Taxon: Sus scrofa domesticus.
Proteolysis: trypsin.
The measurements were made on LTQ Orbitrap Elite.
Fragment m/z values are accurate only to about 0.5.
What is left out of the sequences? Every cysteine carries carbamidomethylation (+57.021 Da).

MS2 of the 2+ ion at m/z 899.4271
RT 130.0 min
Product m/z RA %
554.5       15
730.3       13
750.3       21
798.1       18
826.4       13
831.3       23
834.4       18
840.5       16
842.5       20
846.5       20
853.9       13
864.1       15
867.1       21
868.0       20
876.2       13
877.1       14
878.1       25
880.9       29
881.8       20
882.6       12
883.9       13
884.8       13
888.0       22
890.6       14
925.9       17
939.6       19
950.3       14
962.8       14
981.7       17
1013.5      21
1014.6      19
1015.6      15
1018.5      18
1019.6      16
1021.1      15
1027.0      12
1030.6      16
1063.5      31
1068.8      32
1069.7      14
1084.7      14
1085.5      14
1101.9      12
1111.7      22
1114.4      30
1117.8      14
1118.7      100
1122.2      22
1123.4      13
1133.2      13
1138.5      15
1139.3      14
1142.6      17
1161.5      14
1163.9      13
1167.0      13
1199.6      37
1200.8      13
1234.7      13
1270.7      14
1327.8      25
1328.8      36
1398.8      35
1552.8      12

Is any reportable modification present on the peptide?
No.

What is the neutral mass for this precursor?
The calculation (m/z − 1.00728) × 2 returns 1796.840 Da.

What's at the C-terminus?
K, lysine.

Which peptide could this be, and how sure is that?
VSNVAGAMECSADLFVK [0.99]

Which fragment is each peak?
1199.6: y10
1398.8: y13
1068.8: y9
1327.8: y12
842.5: b9-NH3
939.6: y8
1270.7: y11
1069.7: y9 isotope
890.6: p-H2O++
1200.8: y10 isotope
1552.8: b15

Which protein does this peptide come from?
Ig-like domain-containing protein (A0A5G2QM05), residues 239 to 255 (shared; other genes: 2).